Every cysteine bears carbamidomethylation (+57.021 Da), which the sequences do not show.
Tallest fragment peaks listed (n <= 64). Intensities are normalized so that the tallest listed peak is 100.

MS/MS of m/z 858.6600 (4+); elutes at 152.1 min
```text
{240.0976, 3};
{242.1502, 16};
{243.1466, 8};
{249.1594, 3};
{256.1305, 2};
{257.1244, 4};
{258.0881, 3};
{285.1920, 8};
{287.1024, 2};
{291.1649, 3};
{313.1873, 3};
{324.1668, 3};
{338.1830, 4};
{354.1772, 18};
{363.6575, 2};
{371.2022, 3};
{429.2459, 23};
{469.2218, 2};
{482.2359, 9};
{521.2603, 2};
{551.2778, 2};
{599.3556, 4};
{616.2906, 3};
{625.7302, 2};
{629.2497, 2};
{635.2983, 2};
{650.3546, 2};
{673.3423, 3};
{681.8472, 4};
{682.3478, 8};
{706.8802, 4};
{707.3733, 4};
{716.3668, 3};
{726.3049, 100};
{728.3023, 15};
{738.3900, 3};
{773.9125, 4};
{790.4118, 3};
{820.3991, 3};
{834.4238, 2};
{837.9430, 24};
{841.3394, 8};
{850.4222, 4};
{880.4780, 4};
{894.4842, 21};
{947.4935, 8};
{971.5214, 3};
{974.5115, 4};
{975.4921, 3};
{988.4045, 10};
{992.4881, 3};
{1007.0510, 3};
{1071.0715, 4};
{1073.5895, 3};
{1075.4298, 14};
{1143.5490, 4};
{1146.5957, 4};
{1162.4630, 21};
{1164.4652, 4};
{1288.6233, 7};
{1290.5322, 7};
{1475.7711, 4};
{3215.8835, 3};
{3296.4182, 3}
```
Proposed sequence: AGLAPSGHEGIRPFGVQLPGAQQSSFDPCMYR picked at isotope +1 - 0.80; AGLAPSGHEGIRPFGVQLPGAQQ(deam)SSFDPCMYR - 0.05; AGLAPSGHEGIRPFGVQLPGAQ(deam)QSSFDPCMYR - 0.05
Protein: Acetylgalactosaminyl-O-glycosyl-glycoprotein beta-1,3-N-acetylglucosaminyltransferase (B3GNT6, Q6ZMB0) | Residues: 319-350 | Neutral mass: 3430.611 Da (M+1 peak)
Peaks accounted for, taking the likeliest candidate: 242.1502: b3; 256.1305: internal APS; 257.1244: internal QQ; 285.1920: a4; 313.1873: b4; 338.1830: y2; 354.1772: internal PGAQ; 363.6575: y5^2; 469.2218: y3; 482.2359: internal PGAQQ; 629.2497: y4; 673.3423: b8-H2O; 726.3049: y5; 773.9125: b16^2; 820.3991: b9; 837.9430: b17^2; 841.3394: y6; 894.4842: b18^2; 971.5214: b20^2; 988.4045: y7; 1007.0510: b21^2; 1071.0715: b22^2; 1075.4298: y8; 1146.5957: b12; 1162.4630: y9; 1290.5322: y10

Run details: The sample material stems from Homo sapiens. The sample: material: colon mucosa biopsy (sigmoid); clinical group: healthy control; method: nanoLC C18, Q Exactive Plus, positive DDA, label-free. The digestion used trypsin. Dissociation method: HCD.